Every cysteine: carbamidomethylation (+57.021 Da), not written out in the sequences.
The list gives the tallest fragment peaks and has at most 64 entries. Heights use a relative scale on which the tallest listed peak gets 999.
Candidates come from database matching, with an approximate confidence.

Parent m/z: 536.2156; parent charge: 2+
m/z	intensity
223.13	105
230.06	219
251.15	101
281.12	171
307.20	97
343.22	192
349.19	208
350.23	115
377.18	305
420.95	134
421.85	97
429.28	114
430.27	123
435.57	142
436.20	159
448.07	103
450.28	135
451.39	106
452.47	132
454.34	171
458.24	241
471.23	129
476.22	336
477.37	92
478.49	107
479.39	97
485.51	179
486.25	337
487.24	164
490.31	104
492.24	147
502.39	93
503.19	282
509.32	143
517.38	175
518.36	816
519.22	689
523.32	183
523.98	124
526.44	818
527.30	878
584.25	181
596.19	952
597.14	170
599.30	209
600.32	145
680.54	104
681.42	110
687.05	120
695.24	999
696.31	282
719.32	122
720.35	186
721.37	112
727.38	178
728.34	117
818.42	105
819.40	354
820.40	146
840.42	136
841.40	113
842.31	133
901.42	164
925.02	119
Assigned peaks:
  307.20 y2+
  436.20 y3+
  596.19 y4+
  695.24 y5+
  842.31 y6+
  450.28 y7++
  230.06 b3+
  377.18 b4+
  476.22 b5+
  458.24 b5-H2O+
  527.30 precursor-H2O++
  477.37 b5+ 13C
  597.14 y4+ 13C
  696.31 y5+ 13C
Call: DGGFVCECK
ID confidence: 0.99
Molecular formula: C43H66N12O16S2; Intensity explained: 35%; Backbone bonds with an ion: 6 of 8; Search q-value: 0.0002; Observed mass: 1070.417 Da

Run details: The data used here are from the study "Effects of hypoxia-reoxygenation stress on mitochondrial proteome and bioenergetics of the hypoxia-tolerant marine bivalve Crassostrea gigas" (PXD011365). Sample species: Magallana gigas. The digesting enzyme was trypsin. MS2 resolution: low (0.5 m/z tolerance).